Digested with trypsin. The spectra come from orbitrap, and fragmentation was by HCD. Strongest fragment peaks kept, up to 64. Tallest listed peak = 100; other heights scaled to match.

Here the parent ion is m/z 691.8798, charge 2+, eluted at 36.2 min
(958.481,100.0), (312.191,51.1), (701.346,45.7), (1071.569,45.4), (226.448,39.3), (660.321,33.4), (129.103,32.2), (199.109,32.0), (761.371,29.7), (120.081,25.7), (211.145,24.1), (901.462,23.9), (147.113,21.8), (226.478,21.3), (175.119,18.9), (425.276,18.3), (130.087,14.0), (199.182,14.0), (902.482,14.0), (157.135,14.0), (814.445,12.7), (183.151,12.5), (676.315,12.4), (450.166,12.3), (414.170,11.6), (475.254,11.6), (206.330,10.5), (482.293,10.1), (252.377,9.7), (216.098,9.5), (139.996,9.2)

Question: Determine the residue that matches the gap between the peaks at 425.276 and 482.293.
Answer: The match is glycine (G): gap 57.017, residue mass 57.021.

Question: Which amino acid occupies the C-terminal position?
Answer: Lysine, symbol K.

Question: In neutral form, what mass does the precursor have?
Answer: By the relation M = (m/z − 1.00728) × 2, M is 1381.745 Da.

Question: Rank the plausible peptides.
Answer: TPLLGSLPEEAQK
Est. probability: 99%

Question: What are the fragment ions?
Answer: 147.113 is y1+, 475.254 is y4+, 701.346 is y6+, 814.445 is y7+, 901.462 is y8+, 958.481 is y9+, 1071.569 is y10+, 199.109 is b2+, 312.191 is b3+, 425.276 is b4+, 482.293 is b5+, 129.103 is y1-H2O+, 130.087 is y1-NH3+, 183.151 is int(PL-CO), 211.145 is int(PL)